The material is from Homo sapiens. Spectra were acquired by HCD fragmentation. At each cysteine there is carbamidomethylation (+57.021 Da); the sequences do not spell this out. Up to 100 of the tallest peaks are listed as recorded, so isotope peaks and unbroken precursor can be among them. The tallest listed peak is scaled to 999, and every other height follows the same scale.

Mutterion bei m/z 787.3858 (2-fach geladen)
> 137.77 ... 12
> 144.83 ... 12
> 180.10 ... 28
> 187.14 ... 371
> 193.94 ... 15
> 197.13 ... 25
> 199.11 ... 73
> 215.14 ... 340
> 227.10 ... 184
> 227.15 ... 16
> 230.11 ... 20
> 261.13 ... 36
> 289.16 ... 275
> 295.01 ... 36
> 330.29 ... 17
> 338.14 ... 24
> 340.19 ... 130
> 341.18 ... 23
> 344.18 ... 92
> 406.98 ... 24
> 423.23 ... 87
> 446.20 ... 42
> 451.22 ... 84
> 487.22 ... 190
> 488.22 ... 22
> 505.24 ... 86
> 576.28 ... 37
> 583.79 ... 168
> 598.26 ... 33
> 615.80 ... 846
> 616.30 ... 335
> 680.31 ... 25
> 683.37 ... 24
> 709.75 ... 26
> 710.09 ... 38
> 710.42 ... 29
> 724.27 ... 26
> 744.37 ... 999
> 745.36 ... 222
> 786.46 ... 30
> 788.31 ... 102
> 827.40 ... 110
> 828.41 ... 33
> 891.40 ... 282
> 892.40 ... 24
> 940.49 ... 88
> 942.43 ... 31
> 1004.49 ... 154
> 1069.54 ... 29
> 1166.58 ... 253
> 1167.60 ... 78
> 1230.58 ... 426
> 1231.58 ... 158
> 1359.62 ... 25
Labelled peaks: 289.16 (y2); 505.24 (y4); 576.28 (y5); 744.37 (y7); 891.40 (y8); 446.20 (y8²⁺); 1004.49 (y9); 1230.58 (y11); 615.80 (y11²⁺); 1359.62 (y12); 680.31 (y12²⁺); 215.14 (b2); 344.18 (b3); 683.37 (b6); 487.22 (y4-H2O); 827.40 (y8-CH4SO); 940.49 (y9-CH4SO); 1166.58 (y11-CH4SO); 583.79 (y11-CH4SO²⁺); 197.13 (b2-H2O); 423.23 (b4-H2O); 187.14 (a2); 199.11 (int EP-CO); 227.10 (int EP); 261.13 (int IM[Oxidation]); 340.19 (int LEP); 341.18 (int PAAT); 616.30 (y11²⁺ 13C); 745.36 (y7 13C); 828.41 (y8-CH4SO 13C); 892.40 (y8 13C); 1167.60 (y11-CH4SO 13C); 1231.58 (y11 13C)
Matches:
1) TLEPEIM[Oxidation]PAATDNR [0.99]
Monoisotopic mass: 1572.7454 Da
Matched intensity: 90%
Species: Homo sapiens
Residues the ladder does not order: T1-L2, P4-E5, P8-A9, T11-D12, N13-R14